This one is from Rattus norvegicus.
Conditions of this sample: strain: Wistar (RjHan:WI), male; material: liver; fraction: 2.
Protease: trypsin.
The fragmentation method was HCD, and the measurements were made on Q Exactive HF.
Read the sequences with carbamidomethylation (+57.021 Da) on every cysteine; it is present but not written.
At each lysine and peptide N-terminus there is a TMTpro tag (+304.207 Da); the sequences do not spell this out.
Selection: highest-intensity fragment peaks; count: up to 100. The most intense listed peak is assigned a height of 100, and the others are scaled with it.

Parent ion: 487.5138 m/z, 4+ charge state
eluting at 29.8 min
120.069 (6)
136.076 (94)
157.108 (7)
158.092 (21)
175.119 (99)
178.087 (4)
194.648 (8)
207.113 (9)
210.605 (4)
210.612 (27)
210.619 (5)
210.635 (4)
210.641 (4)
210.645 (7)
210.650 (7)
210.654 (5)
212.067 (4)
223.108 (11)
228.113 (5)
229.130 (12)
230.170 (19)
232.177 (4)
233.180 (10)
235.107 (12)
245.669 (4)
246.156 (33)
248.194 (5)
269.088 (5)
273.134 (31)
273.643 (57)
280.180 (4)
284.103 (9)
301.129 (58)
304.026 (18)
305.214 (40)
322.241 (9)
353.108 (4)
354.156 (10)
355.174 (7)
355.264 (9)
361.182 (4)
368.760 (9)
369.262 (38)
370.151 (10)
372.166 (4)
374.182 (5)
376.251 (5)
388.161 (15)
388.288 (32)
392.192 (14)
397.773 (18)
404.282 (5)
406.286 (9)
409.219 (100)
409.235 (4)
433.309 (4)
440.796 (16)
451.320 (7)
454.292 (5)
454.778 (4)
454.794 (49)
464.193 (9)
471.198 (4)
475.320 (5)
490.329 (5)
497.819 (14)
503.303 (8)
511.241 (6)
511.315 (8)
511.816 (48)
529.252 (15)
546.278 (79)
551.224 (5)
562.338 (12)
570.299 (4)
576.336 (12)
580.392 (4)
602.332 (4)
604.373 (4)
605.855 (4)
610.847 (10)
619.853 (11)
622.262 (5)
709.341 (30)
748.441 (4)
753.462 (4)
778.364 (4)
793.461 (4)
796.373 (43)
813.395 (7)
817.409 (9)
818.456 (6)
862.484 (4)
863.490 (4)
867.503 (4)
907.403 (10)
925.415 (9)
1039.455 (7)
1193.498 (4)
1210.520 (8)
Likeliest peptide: KGNNESYHYAR (prob. 0.99)
Calculated mass: 1946.0256 Da; Precursor error: +0.3 ppm; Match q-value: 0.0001; Protein's organism: Rattus norvegicus; Observed mass: 1946.026 Da
Marked peaks: 136.076 = immonium Y, 157.108 = y1-H2O+, 158.092 = y1-NH3+, 175.119 = y1+, 207.113 = int. YA-CO, 229.130 = y2-NH3+, 235.107 = int. YA, 246.156 = y2+, 273.134 = int. YH-CO, 273.643 = y4++, 301.129 = int. YH, 305.214 = tag ion, 355.174 = y5++, 369.262 = b1++, 370.151 = int. SYH-H2O, 372.166 = int. HYA, 388.161 = int. SYH, 392.192 = y3-NH3+, 397.773 = b2++, 409.219 = y3+, 454.794 = b3++, 464.193 = int. YHY, 503.303 = b4-NH3++, 511.816 = b4++, 529.252 = y4-NH3+, 546.278 = y4+, 551.224 = int. SYHY, 576.336 = b5++, 610.847 = b6-H2O++, 619.853 = b6++, 709.341 = y5+, 778.364 = y6-H2O+, 796.373 = y6+, 907.403 = y7-H2O+, 925.415 = y7+, 1039.455 = y8+, 1193.498 = y10-NH3+, 1210.520 = y10+